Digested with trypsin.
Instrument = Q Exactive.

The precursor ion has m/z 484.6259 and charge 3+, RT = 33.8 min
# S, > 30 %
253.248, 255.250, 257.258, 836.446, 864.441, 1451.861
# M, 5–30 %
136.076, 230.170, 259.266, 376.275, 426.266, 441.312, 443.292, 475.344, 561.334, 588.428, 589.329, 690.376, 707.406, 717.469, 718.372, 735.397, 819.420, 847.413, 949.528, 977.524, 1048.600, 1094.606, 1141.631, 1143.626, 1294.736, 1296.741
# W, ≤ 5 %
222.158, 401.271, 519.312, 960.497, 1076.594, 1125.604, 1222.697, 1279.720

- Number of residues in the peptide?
  8 residues in total.

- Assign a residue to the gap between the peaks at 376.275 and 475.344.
  A residue mass of 99.068, that of valine (V), matches the observed gap of 99.069.

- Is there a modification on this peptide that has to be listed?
  Yes. Reportable: a TMT 6/10/11-plex tag on the N-terminus and a TMT 6/10/11-plex tag on K8.

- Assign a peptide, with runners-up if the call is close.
  (tmt)-GRYEEIVK(tmt) (99%)

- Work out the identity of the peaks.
  136.076 → imm Y
230.170 → whole tag
376.275 → y1
426.266 → b2-NH3
443.292 → b2
475.344 → y2
588.428 → y3
589.329 → b3-NH3
707.406 → a4
717.469 → y4
718.372 → b4-NH3
735.397 → b4
836.446 → a5
847.413 → b5-NH3
864.441 → b5
949.528 → a6
960.497 → b6-NH3
977.524 → b6
1048.600 → a7
1076.594 → b7
1451.861 → precursor

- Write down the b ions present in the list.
  b2, b4, b5, b6 and b7.

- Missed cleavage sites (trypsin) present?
  The peptide has 1, after R2.

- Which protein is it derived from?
  Elongation factor 1-alpha (Q41011, Pisum sativum), residues 165 to 172 (other genes whose proteins hold it: 1).